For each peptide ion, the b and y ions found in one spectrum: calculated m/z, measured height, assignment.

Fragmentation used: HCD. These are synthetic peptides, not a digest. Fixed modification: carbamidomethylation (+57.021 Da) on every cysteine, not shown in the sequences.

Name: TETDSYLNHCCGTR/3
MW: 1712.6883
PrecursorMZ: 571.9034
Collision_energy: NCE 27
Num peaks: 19
175.12 1 y(1)+
231.10 22 b(2)+
332.15 1 b(3)+
333.19 1 y(3)+
395.66 3 y(6)++
452.68 4 y(7)++
493.22 3 y(4)+
509.22 6 y(8)++
590.75 7 y(9)++
634.27 22 y(10)++
653.25 5 y(5)+
691.78 16 y(11)++
742.31 100 y(12)++
770.30 1 b(13)++
790.31 5 y(6)+
806.83 7 y(13)++
904.35 7 y(7)+
1017.44 3 y(8)+
1180.50 1 y(9)+

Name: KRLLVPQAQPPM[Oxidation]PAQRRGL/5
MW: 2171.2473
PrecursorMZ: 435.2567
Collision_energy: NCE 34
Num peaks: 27
132.10 7 y(1)+
189.12 1 y(2)+
256.19 1 b(4)++
266.50 1 y(7)+++
279.19 3 b(7)+++
285.20 2 b(2)+
302.87 1 b(8)+++
305.72 18 b(5)++
345.22 2 y(3)+
347.86 6 y(9)+++
354.25 29 b(6)++
380.21 16 y(10)+++
398.29 1 b(3)+
399.24 62 y(7)++
418.28 60 b(7)++
453.80 44 b(8)++
472.76 11 y(8)++
511.37 11 b(4)+
517.83 17 b(9)++
521.28 50 y(9)++
569.81 100 y(10)++
610.44 48 b(5)+
633.84 3 y(11)++
669.36 4 y(12)++
797.47 3 y(7)+
835.55 3 b(7)+
906.59 2 b(8)+

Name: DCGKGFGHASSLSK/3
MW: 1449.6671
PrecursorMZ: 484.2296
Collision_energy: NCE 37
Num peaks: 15
147.11 100 y(1)+
231.09 12 b(4)++
234.14 65 y(2)+
276.06 27 b(2)+
365.20 19 y(7)++
430.18 36 b(8)++
434.26 13 y(4)+
465.70 14 b(9)++
495.75 20 y(10)++
509.21 28 b(10)++
521.29 28 y(5)+
588.31 19 y(12)++
592.33 46 y(6)+
729.39 11 y(7)+
990.50 21 y(10)+

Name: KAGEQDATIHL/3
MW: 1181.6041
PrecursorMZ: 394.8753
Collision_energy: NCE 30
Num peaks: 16
132.10 16 y(1)+
200.14 9 b(2)+
242.15 5 y(4)++
257.16 7 b(3)+
257.63 6 b(5)++
269.16 100 y(2)+
277.67 3 y(5)++
315.15 3 b(6)++
382.24 30 y(3)+
386.20 26 b(4)+
483.29 42 y(4)+
514.26 13 b(5)+
554.33 24 y(5)+
629.29 44 b(6)+
669.36 13 y(6)+
700.33 3 b(7)+

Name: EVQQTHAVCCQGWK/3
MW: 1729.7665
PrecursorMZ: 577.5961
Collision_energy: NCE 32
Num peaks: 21
147.11 36 y(1)+
229.12 14 b(2)+
333.19 20 y(2)+
339.66 2 y(5)++
357.18 3 b(3)+
390.21 33 y(3)+
419.67 8 y(6)++
469.20 3 y(7)++
518.27 16 y(4)+
573.25 70 y(9)++
623.78 57 y(10)++
671.29 4 b(11)++
678.30 44 y(5)+
687.81 24 y(11)++
751.84 28 y(12)++
801.37 10 y(13)++
838.33 100 y(6)+
937.40 54 y(7)+
1008.44 72 y(8)+
1145.50 17 y(9)+
1246.55 10 y(10)+

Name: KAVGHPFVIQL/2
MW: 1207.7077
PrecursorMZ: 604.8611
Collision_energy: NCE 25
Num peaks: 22
132.10 4 y(1)+
200.14 2 b(2)+
260.16 33 y(2)+
299.21 3 b(3)+
356.23 4 b(4)+
369.21 7 b(7)++
373.24 12 y(3)+
418.74 25 b(8)++
472.31 2 y(4)+
475.28 34 b(9)++
493.29 32 b(5)+
539.31 100 b(10)++
590.34 2 b(6)+
716.43 19 y(6)+
737.41 8 b(7)+
836.48 36 b(8)+
853.49 1 y(7)+
910.51 3 y(8)+
949.56 78 b(9)+
1009.58 4 y(9)+
1077.62 5 b(10)+
1080.62 6 y(10)+

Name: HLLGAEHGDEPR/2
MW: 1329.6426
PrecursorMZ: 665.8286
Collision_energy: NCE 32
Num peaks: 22
175.12 7 y(1)+
251.15 93 b(2)+
272.17 50 y(2)+
364.23 10 b(3)+
401.21 19 y(3)+
421.26 3 b(4)+
455.70 1 y(8)++
484.22 3 y(9)++
492.29 5 b(5)+
540.76 11 y(10)++
573.26 7 y(5)+
597.30 13 y(11)++
621.34 5 b(6)+
710.32 18 y(6)+
758.39 2 b(7)+
839.36 10 y(7)+
910.40 7 y(8)+
930.44 9 b(9)+
967.42 52 y(9)+
1059.49 11 b(10)+
1080.51 100 y(10)+
1193.59 15 y(11)+

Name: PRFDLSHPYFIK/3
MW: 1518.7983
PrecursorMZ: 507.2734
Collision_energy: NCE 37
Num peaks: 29
147.11 67 y(1)+
201.12 2 b(3)++
254.16 18 b(2)+
258.63 16 b(4)++
260.20 28 y(2)+
315.17 1 b(5)++
334.19 21 y(5)++
358.69 4 b(6)++
401.23 3 b(3)+
402.72 4 y(6)++
407.27 35 y(3)+
427.22 100 b(7)++
446.24 1 y(7)++
475.75 32 b(8)++
502.78 1 y(8)++
516.26 96 b(4)+
557.28 60 b(9)++
560.30 1 y(9)++
570.33 26 y(4)+
629.34 34 b(5)+
630.81 13 b(10)++
667.38 52 y(5)+
687.35 4 b(11)++
716.37 94 b(6)+
804.44 1 y(6)+
853.43 89 b(7)+
891.47 1 y(7)+
1113.55 1 b(9)+
1260.62 1 b(10)+

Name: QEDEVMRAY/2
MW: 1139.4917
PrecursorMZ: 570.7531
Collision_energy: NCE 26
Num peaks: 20
182.08 14 y(1)+
253.12 9 y(2)+
258.11 15 b(2)+
320.17 1 y(5)++
373.14 3 b(3)+
384.69 1 y(6)++
409.22 36 y(3)+
442.20 2 y(7)++
444.70 2 b(7)++
480.22 7 b(8)++
502.18 4 b(4)+
540.26 100 y(4)+
601.25 2 b(5)+
639.33 55 y(5)+
732.29 1 b(6)+
768.37 18 y(6)+
883.40 47 y(7)+
888.39 1 b(7)+
959.43 1 b(8)+
1012.44 8 y(8)+

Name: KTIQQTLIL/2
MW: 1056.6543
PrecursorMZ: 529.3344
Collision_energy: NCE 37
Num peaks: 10
132.10 100 y(1)+
230.15 10 b(2)+
245.19 50 y(2)+
300.18 18 b(5)++
343.23 12 b(3)+
350.70 27 b(6)++
471.29 19 b(4)+
599.35 43 b(5)+
700.40 85 b(6)+
813.48 80 b(7)+